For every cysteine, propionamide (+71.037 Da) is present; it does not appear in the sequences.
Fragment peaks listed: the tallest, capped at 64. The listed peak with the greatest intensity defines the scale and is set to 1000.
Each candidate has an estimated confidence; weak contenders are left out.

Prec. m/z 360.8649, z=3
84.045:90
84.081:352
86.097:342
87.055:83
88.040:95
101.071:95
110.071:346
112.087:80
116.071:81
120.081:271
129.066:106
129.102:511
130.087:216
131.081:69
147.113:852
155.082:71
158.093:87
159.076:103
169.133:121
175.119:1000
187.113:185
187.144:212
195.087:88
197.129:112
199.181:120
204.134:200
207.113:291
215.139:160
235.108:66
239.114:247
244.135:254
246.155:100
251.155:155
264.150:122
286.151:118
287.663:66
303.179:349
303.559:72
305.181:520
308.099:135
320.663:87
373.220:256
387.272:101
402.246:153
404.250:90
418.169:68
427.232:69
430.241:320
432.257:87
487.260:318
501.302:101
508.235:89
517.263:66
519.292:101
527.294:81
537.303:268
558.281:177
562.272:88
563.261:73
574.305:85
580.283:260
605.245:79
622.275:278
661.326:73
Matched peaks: immonium K-NH3 at 84.08; immonium N at 87.06; a2 at 101.07; immonium H at 110.07; b2 at 129.07; y1-H2O at 129.10; y1-NH3 at 130.09; y1 at 147.11; y2 at 204.13; y5 2+ at 251.16; y3 at 305.18; y4 at 404.25; y8 2+ at 427.23; y5 at 501.30; b6-H2O at 562.27; b6-NH3 at 563.26; b6 at 580.28
First choice: AGVHTNPVTGK
Match confidence: very strong
Next best: none found
PTMs: none
Precursor error: +0.5 ppm
Explained intensity: 35%
Bonds covered: 7 of 10
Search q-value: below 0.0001
From protein: Thioredoxin reductase 2, mitochondrial (TXNRD2, Q9N2I8)
Protein positions: 317-327
Organism: Bos taurus

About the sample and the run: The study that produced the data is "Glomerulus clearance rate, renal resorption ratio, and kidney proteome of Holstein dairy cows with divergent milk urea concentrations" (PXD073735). The sample was obtained from Bos taurus. Recorded for this sample: strain: German Holstein; material: kidney cortex and medulla; medium: total mixed ration, 15% crude protein. For digestion, trypsin was used. Instrument = Q Exactive HF.